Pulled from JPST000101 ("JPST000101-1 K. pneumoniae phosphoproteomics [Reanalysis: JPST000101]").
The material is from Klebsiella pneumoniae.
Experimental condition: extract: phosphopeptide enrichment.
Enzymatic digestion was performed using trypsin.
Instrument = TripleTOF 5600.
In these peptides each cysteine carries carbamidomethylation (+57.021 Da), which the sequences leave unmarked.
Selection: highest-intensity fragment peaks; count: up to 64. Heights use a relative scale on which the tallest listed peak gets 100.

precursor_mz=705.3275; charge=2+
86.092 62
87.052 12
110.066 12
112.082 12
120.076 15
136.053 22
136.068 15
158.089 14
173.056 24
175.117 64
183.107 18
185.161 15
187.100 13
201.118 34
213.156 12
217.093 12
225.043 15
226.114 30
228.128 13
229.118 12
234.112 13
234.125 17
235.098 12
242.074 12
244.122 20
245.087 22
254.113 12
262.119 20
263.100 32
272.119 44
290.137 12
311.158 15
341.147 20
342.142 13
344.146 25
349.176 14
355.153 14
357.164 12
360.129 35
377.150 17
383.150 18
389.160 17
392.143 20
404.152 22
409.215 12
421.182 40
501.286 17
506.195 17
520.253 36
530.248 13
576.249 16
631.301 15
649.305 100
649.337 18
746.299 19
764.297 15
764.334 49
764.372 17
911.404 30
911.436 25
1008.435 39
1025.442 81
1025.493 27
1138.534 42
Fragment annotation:
* 175.117 = y1
* 421.182 = y3
* 520.253 = y4
* 649.305 = y5
* 764.334 = y6
* 911.404 = y7
* 1025.442 = y8
* 1138.534 = y9
* 173.056 = b2
* 272.119 = b3
* 746.299 = y6-H2O
* 254.113 = b3-H2O
* 344.146 = int. DEV
* 377.150 = int. NFD
Ranking:
1. GDVLNFDEVMDR, probability 99%
Modifications: none; Formula: C59H92N16O22S; Matched intensity: 39%; Backbone bonds with an ion: 9 of 11; Order not shown by the fragments: G1-D2, M10-D11